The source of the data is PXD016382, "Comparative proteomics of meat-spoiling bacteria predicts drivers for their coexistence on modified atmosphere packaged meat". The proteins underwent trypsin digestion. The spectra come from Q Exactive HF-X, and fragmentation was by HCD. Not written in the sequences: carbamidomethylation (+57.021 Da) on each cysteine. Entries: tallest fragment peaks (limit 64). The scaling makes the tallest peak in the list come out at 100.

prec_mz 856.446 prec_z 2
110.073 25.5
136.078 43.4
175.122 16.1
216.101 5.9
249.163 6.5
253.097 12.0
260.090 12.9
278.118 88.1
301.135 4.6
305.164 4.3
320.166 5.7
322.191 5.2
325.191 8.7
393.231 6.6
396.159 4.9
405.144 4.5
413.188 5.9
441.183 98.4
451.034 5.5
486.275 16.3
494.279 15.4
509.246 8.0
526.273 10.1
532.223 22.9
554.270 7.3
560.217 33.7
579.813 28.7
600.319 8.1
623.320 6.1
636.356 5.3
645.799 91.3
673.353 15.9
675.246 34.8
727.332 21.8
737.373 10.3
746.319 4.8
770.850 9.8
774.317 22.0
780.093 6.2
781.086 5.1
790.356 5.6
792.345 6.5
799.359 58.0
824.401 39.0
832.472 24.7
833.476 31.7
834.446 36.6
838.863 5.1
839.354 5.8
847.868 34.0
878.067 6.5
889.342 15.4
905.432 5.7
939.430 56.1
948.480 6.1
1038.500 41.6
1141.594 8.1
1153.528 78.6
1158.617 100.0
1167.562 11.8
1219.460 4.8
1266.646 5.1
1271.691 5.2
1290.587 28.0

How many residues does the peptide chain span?
The peptide has 14 residues.

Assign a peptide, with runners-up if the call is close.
{"YNYIPLNPHNPNQK": 0.99}

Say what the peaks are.
110.07 Imm-H | 136.08 Imm-Y | 278.12 b(2) | 325.19 internal-PLN | 413.19 a(3) | 441.18 b(3) | 486.28 y(4) | 526.27 a(4) | 554.27 b(4) | 579.81 y(10)++ | 600.32 y(5) | 636.36 y(11)++ | 673.35 internal-PLNPHN | 737.37 y(6) | 948.48 y(8) | 1141.59 y(10)-NH3 | 1158.62 y(10)

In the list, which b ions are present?
b2, b3 and b4.